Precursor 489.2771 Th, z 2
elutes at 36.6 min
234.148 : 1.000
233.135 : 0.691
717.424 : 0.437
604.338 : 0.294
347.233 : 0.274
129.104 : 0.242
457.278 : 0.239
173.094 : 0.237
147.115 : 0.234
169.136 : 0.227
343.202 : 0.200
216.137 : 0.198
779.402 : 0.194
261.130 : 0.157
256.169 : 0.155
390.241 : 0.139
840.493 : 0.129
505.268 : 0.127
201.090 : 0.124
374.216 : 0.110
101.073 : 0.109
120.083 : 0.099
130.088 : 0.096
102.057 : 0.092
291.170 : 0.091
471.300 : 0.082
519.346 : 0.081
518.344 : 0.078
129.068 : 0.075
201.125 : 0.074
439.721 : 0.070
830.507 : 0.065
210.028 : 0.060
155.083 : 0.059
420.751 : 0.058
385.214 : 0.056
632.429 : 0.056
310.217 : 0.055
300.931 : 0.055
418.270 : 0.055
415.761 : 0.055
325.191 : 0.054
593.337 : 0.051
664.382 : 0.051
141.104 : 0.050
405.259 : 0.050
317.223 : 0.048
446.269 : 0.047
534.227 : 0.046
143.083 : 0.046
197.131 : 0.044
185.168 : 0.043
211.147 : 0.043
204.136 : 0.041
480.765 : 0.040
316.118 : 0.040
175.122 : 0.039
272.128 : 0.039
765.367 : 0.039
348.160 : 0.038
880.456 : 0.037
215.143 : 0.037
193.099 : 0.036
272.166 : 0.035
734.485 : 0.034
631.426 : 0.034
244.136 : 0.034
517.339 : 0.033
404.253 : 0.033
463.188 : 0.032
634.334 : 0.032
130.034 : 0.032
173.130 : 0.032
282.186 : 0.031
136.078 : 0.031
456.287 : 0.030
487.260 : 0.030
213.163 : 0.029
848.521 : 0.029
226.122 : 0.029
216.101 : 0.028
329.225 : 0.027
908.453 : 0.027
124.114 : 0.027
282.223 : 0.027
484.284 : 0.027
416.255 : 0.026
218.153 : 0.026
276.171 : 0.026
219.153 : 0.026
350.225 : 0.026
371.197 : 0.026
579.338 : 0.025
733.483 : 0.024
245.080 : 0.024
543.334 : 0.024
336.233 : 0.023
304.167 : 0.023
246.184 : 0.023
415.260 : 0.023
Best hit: M(+15.99)IIVDGVSK (0.99)
Formula: C42H76N10O14S
Matched intensity: 50%
Bond coverage: 7 of 8
Measured neutral mass: 976.540 Da
Residues the ladder does not order: G6-V7
Peaks accounted for: {"129.104": "y1-H2O", "130.088": "y1-NH3", "147.115": "y1", "185.168": "int(IV-CO)", "197.131": "b2-CH4SO", "213.163": "int(IV)", "216.137": "y2-H2O", "233.135": "a2", "234.148": "y2", "244.136": "y5-H2O++", "261.130": "b2", "272.128": "int(VDG)", "310.217": "b3-CH4SO", "371.197": "int(VDGV)", "374.216": "b3", "385.214": "int(IVDG)", "390.241": "y4", "415.761": "y8++", "457.278": "parent-CH4SO++", "480.765": "parent-NH3++", "487.260": "y5-H2O", "505.268": "y5", "604.338": "y6", "717.424": "y7", "830.507": "y8"}
Further peaks fit a co-eluting peptide: AEDAFEAVK/2 at m/z 490.25, with b2 201.090, y2 246.184, b3 316.118, y3 317.223, y4 446.269, b5 534.227, y5 593.337, y7 779.402, y8 908.453

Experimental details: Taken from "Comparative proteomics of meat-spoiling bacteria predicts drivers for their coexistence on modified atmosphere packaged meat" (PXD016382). Sample details: material: bacterial cells; medium: meat simulation medium; time: exponential growth phase. Enzymatic digestion was performed using trypsin. The mass spectrometer used was Q Exactive HF-X, with HCD as the fragmentation method.